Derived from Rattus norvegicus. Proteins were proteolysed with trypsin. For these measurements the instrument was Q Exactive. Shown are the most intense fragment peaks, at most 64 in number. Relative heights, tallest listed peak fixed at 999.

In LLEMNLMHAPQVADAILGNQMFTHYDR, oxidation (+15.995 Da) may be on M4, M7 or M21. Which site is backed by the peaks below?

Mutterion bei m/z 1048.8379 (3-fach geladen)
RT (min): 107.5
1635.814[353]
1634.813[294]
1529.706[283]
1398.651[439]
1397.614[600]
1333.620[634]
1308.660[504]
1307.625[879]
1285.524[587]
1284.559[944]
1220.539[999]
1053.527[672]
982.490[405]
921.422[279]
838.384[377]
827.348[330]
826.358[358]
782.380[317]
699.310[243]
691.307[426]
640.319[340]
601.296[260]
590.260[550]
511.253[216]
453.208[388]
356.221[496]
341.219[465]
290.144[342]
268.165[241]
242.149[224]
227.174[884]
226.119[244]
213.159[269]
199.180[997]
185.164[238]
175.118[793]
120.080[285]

Evidence: b9 at 1053.527, y10 at 1284.559 and y11 at 1397.614. Fits M21. Does not fit M7. The ion evidence from b9 at 1053.527, y10 at 1284.559 and y11 at 1397.614 matches a modified M21 and not a modification on M4. The location is M21: LLEMNLMHAPQVADAILGNQM(ox)FTHYDR.

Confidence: very high, 99%
Peak labels:
immonium F: 120.080
y1: 175.118
a2: 199.180
int. PQ: 226.119
b2: 227.174
y2: 290.144
b3: 356.221
y3: 453.208
y4: 590.260
b5: 601.296
y5: 691.307
y11++: 699.310
b14++: 782.380
y6: 838.384
y7-CH4SO: 921.422
b8: 982.490
b9: 1053.527
y10-CH4SO: 1220.539
y10: 1284.559
y11-CH4SO: 1333.620
y11: 1397.614
b15: 1634.813
b15 isotope: 1635.814